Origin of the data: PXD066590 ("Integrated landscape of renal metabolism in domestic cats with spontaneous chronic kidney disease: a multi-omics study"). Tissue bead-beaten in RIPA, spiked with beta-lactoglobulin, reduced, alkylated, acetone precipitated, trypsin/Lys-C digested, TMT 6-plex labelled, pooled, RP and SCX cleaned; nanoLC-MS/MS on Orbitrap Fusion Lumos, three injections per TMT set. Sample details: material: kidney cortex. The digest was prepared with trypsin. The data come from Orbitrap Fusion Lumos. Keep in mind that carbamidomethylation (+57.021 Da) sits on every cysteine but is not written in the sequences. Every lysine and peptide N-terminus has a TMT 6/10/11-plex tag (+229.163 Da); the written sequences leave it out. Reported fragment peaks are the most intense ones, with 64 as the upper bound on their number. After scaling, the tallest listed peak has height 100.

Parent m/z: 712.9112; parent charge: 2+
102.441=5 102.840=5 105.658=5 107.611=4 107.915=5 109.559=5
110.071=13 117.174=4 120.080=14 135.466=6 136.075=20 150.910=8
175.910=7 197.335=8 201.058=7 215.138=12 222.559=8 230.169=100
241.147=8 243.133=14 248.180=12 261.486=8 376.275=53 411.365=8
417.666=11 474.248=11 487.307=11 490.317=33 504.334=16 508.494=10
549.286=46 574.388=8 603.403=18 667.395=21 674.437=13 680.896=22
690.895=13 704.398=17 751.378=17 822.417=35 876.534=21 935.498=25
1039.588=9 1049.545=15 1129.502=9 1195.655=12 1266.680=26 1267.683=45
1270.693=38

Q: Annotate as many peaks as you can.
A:
376.28	y1
490.32	y2
603.40	y3
674.44	y4
876.53	y6
549.29	b3
751.38	b5
822.42	b6
935.50	b7
1049.55	b8
704.40	precursor-NH3(2+)
120.08	imm F
230.17	cleaved tag

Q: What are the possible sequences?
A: GFDTTAINK (prob. 99%)

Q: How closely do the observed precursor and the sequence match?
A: The calculated m/z equals 712.9111; accordingly, the error equals +0.1 ppm.

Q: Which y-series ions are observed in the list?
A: y1, y2, y3, y4 and y6.

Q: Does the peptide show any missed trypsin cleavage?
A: There are none.